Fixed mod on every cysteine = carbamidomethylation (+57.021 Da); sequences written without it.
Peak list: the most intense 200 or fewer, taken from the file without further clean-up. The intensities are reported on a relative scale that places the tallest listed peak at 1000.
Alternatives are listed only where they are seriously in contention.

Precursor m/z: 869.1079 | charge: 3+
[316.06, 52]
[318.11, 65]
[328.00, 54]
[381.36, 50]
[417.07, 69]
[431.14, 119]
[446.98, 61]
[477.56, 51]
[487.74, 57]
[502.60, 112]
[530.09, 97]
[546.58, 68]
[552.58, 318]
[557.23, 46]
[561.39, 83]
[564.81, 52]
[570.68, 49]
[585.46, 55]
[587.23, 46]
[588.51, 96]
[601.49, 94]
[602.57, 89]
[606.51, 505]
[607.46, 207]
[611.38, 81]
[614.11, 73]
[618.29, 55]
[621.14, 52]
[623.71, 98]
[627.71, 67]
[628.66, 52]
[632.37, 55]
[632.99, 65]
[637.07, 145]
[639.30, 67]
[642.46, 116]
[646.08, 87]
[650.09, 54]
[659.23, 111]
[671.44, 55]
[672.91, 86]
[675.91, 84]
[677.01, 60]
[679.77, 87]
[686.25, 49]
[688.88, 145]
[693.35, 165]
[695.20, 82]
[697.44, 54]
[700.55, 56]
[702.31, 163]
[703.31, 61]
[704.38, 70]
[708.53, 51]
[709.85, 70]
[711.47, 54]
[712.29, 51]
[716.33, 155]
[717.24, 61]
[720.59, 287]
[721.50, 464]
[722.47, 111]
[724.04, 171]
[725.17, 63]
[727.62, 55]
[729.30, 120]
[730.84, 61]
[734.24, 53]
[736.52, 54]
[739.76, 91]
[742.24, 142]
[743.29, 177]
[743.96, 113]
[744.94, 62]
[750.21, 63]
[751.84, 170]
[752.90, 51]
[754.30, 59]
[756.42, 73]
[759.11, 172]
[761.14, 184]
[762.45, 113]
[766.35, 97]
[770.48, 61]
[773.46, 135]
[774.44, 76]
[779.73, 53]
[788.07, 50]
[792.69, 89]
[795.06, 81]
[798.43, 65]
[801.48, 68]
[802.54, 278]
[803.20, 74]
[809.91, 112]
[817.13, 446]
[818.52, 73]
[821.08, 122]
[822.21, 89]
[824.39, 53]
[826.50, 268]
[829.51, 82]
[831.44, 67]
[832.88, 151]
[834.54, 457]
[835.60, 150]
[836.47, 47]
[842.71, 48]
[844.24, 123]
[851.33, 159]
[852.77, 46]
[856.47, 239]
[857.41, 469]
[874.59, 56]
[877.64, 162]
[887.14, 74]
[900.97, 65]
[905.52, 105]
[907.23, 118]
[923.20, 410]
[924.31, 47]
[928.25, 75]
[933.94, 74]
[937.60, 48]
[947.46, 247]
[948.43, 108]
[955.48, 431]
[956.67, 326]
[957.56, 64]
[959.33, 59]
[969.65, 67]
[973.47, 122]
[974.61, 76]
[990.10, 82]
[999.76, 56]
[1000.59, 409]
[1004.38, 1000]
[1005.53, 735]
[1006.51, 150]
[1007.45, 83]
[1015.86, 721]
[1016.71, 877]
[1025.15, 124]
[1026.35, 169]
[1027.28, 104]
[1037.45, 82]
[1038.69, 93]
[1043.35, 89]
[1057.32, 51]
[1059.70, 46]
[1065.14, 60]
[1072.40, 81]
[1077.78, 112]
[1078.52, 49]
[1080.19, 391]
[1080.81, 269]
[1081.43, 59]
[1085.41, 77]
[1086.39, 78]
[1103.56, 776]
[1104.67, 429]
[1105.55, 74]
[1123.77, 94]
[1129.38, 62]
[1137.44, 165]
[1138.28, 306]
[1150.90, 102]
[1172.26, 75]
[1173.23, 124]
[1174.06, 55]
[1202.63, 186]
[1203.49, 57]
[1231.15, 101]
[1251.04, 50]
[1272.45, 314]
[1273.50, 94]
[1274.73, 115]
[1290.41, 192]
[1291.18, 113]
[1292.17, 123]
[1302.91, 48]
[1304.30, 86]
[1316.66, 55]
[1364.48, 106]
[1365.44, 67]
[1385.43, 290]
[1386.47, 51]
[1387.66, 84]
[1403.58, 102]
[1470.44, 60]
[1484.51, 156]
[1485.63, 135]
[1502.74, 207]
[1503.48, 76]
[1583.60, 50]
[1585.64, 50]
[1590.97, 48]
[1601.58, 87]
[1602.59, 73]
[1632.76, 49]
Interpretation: EAMDKGELVSDDLVVGIIDEAMKK
Match confidence: almost certain, 99%
Other possibilities: none
Molecular formula: C111H189N27O40S2
Precursor error: -0.3 ppm
Intensity explained: 41%
Cleavages seen: 14 of 23
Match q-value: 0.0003
Observed mass: 2604.302 Da
Residues whose order the peaks leave open: E1-D4, L8-V9, E20-K24
Ions assigned: {"1004.38": "y9", "1103.56": "y10", "1005.53": "y9 M+1", "1015.86": "y19²⁺", "606.51": "y5", "857.41": "b8-NH3 or y16-H2O²⁺", "721.50": "y6", "834.54": "y7", "817.13": "y15²⁺", "955.48": "b9-H2O", "1104.67": "y10 M+1", "923.20": "y17²⁺", "1000.59": "b19²⁺", "1080.19": "y20²⁺", "956.67": "b9-H2O M+1", "552.58": "y10²⁺", "947.46": "y8", "856.47": "b8-H2O", "607.46": "y5 M+1", "1502.74": "b14", "1202.63": "y11", "761.14": "b7", "751.84": "b14²⁺", "702.31": "b13²⁺", "835.60": "y7 M+1", "773.46": "y14²⁺", "973.47": "b9", "722.47": "y6 M+1", "948.43": "y8 M+1", "1403.58": "b13", "646.08": "b12²⁺", "974.61": "b9 M+1", "1203.49": "y11 M+1", "632.37": "b6", "1632.76": "y15"}

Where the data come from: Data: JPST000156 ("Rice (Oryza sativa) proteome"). Material from Oryza sativa was analysed. Shotgun proteogenomics of undifferentiated cultured rice cells to build a proteome database that maps peptides to the rice genome and finds novel gene features. Tryptic digests were analysed unfractionated or after strong cation exchange or isoelectric focusing fractionation. Sample details: material: undifferentiated cultured cells; extract: tryptic digest. The protein sample was treated with trypsin for digestion. Acquisition instrument: LTQ Orbitrap. Fragment tolerance: 0.5 m/z.